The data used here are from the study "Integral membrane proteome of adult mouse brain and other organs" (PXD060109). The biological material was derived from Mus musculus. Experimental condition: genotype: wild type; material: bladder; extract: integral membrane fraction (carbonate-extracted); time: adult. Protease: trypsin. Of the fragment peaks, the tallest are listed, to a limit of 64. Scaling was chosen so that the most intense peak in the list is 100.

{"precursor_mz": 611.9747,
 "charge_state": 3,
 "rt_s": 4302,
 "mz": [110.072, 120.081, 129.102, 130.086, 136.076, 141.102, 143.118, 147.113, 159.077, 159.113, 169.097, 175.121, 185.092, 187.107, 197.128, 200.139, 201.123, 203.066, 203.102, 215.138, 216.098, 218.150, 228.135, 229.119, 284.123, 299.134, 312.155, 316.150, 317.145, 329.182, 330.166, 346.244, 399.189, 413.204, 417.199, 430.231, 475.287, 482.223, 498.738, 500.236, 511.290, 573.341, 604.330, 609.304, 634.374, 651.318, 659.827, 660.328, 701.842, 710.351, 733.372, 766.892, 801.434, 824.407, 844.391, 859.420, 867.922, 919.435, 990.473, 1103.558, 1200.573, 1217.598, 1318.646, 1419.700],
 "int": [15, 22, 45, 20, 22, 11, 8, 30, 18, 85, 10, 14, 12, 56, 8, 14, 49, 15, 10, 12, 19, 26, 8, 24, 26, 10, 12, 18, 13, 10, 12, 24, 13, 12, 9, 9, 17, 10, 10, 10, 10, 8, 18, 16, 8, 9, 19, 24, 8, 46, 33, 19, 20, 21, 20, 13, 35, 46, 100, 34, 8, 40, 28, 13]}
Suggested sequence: VSDLTTNLAE[Carbamidomethyl]EEEKAK, 90%
PTMs: carbamidomethylation on E10
Chemical formula: C76H128N20O32
Calculated monoisotopic mass: 1832.9004 Da
Explained intensity: 83%
Backbone bonds with an ion: 15 of 15
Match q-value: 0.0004
Protein: Myosin-11 (Myh11, O08638)
Position in protein: 1008-1023
Neutral mass: 1832.902 Da
Residues whose order the peaks leave open: none
Fragment ions: 129.102 [y(1)-H2O]; 130.086 [y(1)-NH3]; 147.113 [y(1)]; 159.113 [a(2)]; 169.097 [b(2)-H2O]; 185.092 [int. TT-H2O]; 187.107 [b(2)]; 197.128 [int. LT-H2O]; 200.139 [y(2)-H2O]; 201.123 [y(2)-NH3]; 203.066 [int. SD]; 203.102 [int. TT]; 215.138 [int. LT]; 216.098 [int. TN]; 218.150 [y(2)]; 228.135 [int. NL]; 229.119 [int. DL]; 284.123 [b(3)-H2O]; 299.134 [int. TTN-H2O]; 312.155 [int. DLT-H2O]; 316.150 [int. SDL]; 317.145 [int. TTN]; 329.182 [int. TNL]; 330.166 [int. DLT]; 346.244 [y(3)]; 417.199 [int. SDLT]; 430.231 [int. LTTN]; 475.287 [y(4)]; 500.236 [int. LAE[Carbamidomethyl]E]; 604.330 [y(5)]; 609.304 [y(10) 2+]; 651.318 [y(11)-NH3 2+]; 659.827 [y(11) 2+]; 660.328 [y(11) 2+ iso1]; 701.842 [y(12)-NH3 2+]; 710.351 [y(12) 2+]; 733.372 [y(6)]; 766.892 [y(13) 2+]; 824.407 [y(14) 2+]; 867.922 [y(15) 2+]; 919.435 [y(7)]; 990.473 [y(8)]; 1103.558 [y(9)]; 1200.573 [y(10)-NH3]; 1217.598 [y(10)]; 1318.646 [y(11)]; 1419.700 [y(12)]